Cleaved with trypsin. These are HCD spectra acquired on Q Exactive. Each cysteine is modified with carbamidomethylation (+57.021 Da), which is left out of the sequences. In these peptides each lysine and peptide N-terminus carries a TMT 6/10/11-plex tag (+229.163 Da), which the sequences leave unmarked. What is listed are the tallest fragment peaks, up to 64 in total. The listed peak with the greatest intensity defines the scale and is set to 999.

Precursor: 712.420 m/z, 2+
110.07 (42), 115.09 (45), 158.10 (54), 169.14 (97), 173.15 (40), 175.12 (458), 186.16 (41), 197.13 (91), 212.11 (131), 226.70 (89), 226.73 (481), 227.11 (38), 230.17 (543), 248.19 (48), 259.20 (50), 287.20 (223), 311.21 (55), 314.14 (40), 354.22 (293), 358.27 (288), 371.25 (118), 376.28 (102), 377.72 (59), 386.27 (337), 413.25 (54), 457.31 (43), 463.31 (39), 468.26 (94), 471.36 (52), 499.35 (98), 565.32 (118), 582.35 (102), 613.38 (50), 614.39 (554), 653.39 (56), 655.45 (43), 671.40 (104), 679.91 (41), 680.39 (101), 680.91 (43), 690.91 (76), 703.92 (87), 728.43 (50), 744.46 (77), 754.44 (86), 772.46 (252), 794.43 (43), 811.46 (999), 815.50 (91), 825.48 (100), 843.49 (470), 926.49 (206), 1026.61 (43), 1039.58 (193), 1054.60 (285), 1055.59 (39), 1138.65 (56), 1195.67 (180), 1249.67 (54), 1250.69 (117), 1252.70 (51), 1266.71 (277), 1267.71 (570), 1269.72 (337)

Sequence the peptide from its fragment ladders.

The neutral mass calculated from the precursor m/z 712.420 and charge 2+ is 1422.825 Da.

y series read C-terminus first; origin at water plus a proton (19.018):
y1 175.12: +156.10 = R
y3 371.25: +196.13 = a gap consistent with P + V
y5 582.35: +211.10 = a gap consistent with N + P
y6 653.39: +71.04 = A
y7 754.44: +101.05 = T
y8 811.46: +57.02 = G
From the last y ion to the intact peptide (MH+): 612.37 = a stretch that the mass alone does not identify

We read the b series from the N-terminus, starting from a proton (1.007):
b1 287.20: +286.19 = G with the terminal +229.16
b2 386.27: +99.07 = V
b3 499.35: +113.08 = L/I

Between the cleavages of b 499.35 and y 811.46, by the precursor mass: 114.03 = N

Putting the steps together: GVLNGTA<gap 211.10><gap 196.13>R. This is not a full sequence. Read L as L or I.

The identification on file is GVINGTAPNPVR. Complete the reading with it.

211.10 Da is PN, whose residues add up to 211.096.
196.13 Da is PV, whose residues add up to 196.121.
The whole peptide comes to 1422.815 Da, against 1422.825 measured.

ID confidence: very strong, 99%
Peaks accounted for: 158.10 = y1-17; 175.12 = y1; 230.17 = whole tag; 259.20 = a1; 287.20 = b1; 354.22 = y3-17; 358.27 = a2; 371.25 = y3; 377.72 = y7^2; 386.27 = b2; 468.26 = y4-17; 471.36 = a3; 499.35 = b3; 565.32 = y5-17; 582.35 = y5; 653.39 = y6; 703.92 = p-17^2; 754.44 = y7; 794.43 = y8-17; 811.46 = y8; 825.48 = b7-17